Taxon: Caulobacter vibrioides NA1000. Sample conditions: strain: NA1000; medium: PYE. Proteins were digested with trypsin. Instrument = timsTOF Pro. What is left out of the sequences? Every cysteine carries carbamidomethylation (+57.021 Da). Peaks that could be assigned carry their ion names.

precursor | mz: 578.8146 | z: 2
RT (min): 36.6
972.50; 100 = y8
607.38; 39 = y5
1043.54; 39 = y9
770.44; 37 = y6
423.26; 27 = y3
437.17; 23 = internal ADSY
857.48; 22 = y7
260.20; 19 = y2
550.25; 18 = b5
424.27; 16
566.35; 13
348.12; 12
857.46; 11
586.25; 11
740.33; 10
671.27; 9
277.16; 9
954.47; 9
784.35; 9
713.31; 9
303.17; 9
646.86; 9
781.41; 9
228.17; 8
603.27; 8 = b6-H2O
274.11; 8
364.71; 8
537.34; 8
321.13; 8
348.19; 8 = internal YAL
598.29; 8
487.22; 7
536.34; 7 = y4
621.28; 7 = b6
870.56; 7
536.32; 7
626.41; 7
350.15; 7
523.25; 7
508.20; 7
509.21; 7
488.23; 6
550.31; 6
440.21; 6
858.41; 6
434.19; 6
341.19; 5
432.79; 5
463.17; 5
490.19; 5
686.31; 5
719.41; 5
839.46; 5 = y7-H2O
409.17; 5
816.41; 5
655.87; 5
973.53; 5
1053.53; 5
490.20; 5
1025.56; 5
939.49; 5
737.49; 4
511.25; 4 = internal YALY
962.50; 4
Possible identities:
1) LADSYALYLK (0.99)
PTMs: none; Elemental formula: C55H85N11O16; Mass error: -2.5 ppm; Matched intensity: 50%; Bonds covered: 8 of 9; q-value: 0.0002; Protein match: Non-specific DNA-binding protein Dps/iron-binding ferritin-like antioxidant protein/ferroxidase (CCNA_02966, A0A0H3CBW7); Stretches of unproven order: L9-K10